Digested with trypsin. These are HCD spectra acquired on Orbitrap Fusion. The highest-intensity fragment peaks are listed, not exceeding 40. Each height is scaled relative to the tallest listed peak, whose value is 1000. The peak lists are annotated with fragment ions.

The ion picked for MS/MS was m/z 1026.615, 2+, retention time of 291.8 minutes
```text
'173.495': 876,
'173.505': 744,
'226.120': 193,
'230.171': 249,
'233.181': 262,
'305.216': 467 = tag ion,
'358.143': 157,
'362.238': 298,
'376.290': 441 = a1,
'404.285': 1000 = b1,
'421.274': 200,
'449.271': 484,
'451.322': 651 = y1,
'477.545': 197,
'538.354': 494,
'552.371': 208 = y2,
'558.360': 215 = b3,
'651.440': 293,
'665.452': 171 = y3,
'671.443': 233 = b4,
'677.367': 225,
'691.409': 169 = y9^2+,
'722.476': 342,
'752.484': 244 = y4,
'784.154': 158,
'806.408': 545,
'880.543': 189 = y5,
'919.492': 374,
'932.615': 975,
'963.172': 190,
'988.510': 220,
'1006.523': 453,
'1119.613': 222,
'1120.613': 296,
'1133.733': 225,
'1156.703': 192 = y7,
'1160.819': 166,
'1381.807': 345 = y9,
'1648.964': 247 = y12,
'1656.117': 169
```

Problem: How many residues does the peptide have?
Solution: It contains 13 residues.

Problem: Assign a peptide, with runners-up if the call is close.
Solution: [+304.2071]-VPGLPQYLQSLTK[+304.2071] (0.90)
Likely co-fragmented peptide: [+304.2071]-GSPMEISLPIALSK[+304.2071] (2+), giving b2 449.271, y2 538.354, y3 651.440, b4 677.367, y4 722.476, b5 806.408, b6 919.492, y6 932.615, b7 1006.523, b8 1119.613